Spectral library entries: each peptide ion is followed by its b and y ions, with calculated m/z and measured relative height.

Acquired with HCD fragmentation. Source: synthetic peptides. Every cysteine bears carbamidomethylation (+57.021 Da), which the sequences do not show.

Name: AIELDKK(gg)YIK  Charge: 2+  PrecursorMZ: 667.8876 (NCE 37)
147.113 56 y1
185.128 100 b2
260.197 26 y2
314.171 33 b3
423.260 20 y3
454.764 6 y6++
511.306 6 y7++
575.827 14 y8++
665.398 46 y4
793.493 38 y5
908.520 55 y6
912.515 9 b7
1021.604 45 y7
1075.578 7 b8
1150.647 61 y8

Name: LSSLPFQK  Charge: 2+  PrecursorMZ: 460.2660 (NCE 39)
147.113 9 y1
201.123 17 b2
260.150 5 y4++
275.171 33 y2
288.155 3 b3
422.240 22 y3
519.293 100 y4
632.377 6 y5
719.409 6 y6
806.441 10 y7

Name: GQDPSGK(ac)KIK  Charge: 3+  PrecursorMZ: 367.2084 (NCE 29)
147.113 24 y1
186.087 24 b2
260.197 9 y2
279.702 1 y4++
301.114 4 b3
308.213 5 y5++
351.729 16 y6++
388.292 11 y3
400.255 100 y7++
457.769 15 y8++
558.397 4 y4
615.419 26 y5
702.451 48 y6
799.504 3 y7

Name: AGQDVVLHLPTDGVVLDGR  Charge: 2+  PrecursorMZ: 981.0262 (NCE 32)
175.119 8 y1
232.140 67 y2
257.124 6 b3
347.167 19 y3
372.151 18 b4
460.251 4 y4
471.220 15 b5
559.320 6 y5
570.288 16 b6
639.844 6 y12++
683.372 14 b7
715.410 44 y7
795.454 4 y15++
820.431 48 b8
931.484 5 y9
933.515 35 b9
1028.537 100 y10
1141.621 36 y11
1246.643 8 b12
1278.680 37 y12
1391.764 19 y13
1402.733 5 b14
1490.833 10 y14
1729.912 5 b17

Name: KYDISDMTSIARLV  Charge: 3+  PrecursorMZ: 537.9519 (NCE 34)
118.086 28 y1
231.170 7 y2
286.200 4 y5++
292.166 3 b2
387.271 8 y3
407.193 10 b3
458.309 100 y4
520.277 12 b4
571.393 41 y5
607.309 6 b5
658.425 92 y6
722.336 60 b6
759.472 32 y7
853.376 20 b7
954.424 4 b8
1041.456 3 b9

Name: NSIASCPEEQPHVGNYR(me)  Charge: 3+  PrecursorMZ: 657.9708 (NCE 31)
189.135 10 y1
202.082 31 b2
315.166 37 b3
386.203 5 b4
428.725 11 y7++
466.241 4 y3
523.262 35 y4
557.275 10 y9++
670.323 100 y11++
750.338 27 y12++
759.390 3 y6
793.854 41 y13++
829.373 63 y14++
856.442 85 y7
885.915 4 y15++
929.431 3 y16++
984.501 15 y8
1339.639 20 y11